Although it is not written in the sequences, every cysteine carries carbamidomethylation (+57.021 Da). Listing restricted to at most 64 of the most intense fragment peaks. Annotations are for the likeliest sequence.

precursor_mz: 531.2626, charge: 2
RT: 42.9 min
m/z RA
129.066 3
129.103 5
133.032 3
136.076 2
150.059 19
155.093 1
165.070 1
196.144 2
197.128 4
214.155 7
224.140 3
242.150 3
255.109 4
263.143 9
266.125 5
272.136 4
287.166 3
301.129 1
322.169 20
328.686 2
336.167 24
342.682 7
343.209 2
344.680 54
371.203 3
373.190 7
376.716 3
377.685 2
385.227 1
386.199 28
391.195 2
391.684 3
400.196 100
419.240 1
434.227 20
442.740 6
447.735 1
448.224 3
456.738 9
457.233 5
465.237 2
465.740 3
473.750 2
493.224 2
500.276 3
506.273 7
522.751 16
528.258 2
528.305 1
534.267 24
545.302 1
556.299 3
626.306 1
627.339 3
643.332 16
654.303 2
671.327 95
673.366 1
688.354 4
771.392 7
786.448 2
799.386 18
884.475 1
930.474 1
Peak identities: 136.08 = Y immonium, 150.06 = y1, 214.16 = int QL-CO, 242.15 = int QL, 255.11 = b2-NH3, 263.14 = y2, 266.13 = int HQ, 272.14 = b2, 301.13 = int YH, 336.17 = b5(2+), 343.21 = a3, 371.20 = b3, 373.19 = y3-H2O, 391.68 = b6-NH3(2+), 400.20 = b6(2+), 419.24 = int RVY, 447.74 = b7-H2O(2+), 448.22 = b7-NH3(2+), 456.74 = b7(2+), 465.24 = y7-NH3(2+), 473.75 = y7(2+), 506.27 = a4, 522.75 = parent-NH3(2+), 528.26 = y4, 534.27 = b4, 556.30 = int RVYH, 643.33 = a5, 654.30 = b5-NH3, 671.33 = b5, 771.39 = a6, 799.39 = b6
First choice: DRVYHQLM (0.99)
Mods: none; Elemental formula: C46H72N14O13S; Matched intensity: 67%; Bonds covered: 7 of 7; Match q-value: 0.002; Neutral mass: 1060.511 Da; Order taken from the database: none

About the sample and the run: Protein digestion was performed with Asp-N. Setup: Orbitrap Exploris 480, HCD.